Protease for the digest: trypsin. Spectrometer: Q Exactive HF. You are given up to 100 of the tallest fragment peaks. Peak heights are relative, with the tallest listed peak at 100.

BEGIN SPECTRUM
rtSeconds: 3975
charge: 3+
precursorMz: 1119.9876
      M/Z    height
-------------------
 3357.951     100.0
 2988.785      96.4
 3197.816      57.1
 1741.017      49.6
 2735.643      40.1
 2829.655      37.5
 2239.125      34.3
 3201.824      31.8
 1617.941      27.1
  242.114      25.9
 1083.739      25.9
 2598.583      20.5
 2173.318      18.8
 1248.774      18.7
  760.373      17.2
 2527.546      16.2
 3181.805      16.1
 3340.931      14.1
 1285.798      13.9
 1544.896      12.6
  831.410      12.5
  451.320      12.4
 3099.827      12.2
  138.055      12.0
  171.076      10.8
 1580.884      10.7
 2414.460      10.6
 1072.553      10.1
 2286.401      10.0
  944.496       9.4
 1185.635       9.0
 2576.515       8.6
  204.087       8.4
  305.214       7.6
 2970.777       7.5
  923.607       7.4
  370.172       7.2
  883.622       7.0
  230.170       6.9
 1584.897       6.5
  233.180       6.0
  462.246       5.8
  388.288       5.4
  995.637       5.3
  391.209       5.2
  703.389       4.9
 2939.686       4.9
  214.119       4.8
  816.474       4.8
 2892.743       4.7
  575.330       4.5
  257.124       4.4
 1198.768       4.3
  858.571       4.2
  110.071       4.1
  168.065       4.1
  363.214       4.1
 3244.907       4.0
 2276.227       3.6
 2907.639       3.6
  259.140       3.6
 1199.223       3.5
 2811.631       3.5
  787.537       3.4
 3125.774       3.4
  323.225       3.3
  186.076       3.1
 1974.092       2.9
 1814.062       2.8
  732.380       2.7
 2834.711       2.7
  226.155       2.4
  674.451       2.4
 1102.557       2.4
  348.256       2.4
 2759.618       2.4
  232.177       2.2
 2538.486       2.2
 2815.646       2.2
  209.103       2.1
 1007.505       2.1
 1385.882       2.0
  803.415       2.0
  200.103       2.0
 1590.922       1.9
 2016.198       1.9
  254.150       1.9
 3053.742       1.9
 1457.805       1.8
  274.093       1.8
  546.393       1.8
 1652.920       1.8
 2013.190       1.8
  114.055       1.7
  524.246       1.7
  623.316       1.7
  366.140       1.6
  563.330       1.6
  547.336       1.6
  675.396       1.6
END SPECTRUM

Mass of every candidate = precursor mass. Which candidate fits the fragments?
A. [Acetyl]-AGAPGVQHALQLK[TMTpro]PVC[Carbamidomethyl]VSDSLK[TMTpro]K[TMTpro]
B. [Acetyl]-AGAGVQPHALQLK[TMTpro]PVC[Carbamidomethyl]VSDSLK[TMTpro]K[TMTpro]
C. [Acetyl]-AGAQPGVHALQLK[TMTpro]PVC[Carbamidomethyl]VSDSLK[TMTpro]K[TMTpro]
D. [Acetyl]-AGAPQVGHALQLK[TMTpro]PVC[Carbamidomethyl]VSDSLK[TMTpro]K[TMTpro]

Chosen: C ([Acetyl]-AGAQPGVHALQLK[TMTpro]PVC[Carbamidomethyl]VSDSLK[TMTpro]K[TMTpro]). Count the b and y ions that match: 27 for A, 27 for B, 31 for C and 27 for D.

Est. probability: 0.99
Fragment assignments: 3357.951 is p, 2988.785 is y19, 1741.017 is y10, 2735.643 is y16, 1617.941 is b13, 242.114 is b3, 1083.739 is y4, 2598.583 is y15, 2173.318 is y11, 760.373 is b8, 2527.546 is y14, 1285.798 is y6, 1544.896 is y8, 831.410 is b9, 451.320 is y1, 3099.827 is y20-NH3, 171.076 is b2, 2414.460 is y13, 1072.553 is b11, 2286.401 is y12, 944.496 is b10, 1185.635 is b12, 305.214 is whole tag, 2970.777 is y19-H2O, 370.172 is b4, 883.622 is y2, 462.246 is PGVHA internal, 391.209 is PGVH internal, 214.119 is a3, 575.330 is PGVHAL internal, 257.124 is GAQ internal, 1198.768 is y5, 110.071 is immonium H, 3244.907 is y22, 2907.639 is b22, 1199.223 is y13-NH3 2+, 787.537 is LQLK[TMTpro] internal, 1974.092 is b16, 1814.062 is b15, 732.380 is a8, 2834.711 is y17, 674.451 is QLK[TMTpro] internal, 209.103 is HA internal, 803.415 is a9, 200.103 is AQ internal, 254.150 is PGV internal, 546.393 is LK[TMTpro] internal, 114.055 is b1, 524.246 is b6, 623.316 is b7